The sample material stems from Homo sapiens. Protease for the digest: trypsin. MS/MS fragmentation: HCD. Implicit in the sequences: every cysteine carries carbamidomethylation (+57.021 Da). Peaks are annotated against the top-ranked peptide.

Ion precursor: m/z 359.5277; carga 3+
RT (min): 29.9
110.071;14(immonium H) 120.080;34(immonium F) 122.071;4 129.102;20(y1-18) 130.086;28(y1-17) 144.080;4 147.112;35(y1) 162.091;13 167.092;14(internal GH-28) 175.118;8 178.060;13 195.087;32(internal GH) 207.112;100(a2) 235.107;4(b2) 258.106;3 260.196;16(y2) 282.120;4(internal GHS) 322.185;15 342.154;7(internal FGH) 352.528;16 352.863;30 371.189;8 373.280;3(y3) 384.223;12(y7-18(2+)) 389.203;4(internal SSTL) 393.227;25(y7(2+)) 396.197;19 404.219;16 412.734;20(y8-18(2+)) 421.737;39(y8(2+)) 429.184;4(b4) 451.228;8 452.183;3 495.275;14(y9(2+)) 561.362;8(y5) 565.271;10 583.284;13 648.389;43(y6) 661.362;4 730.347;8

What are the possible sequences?
SFGHSSTLIK
Confidence: very strong

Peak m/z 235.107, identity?
m/z 235.107 represents b2, namely the first 2 residues (SF), charge 1+.

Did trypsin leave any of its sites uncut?
Count: 0.

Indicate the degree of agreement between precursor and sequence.
Computed m/z 359.5293, giving -4.6 ppm error.

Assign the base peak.
m/z 207.112 is identified as a2, representing the first 2 residues (SF), charge 1+, minus CO.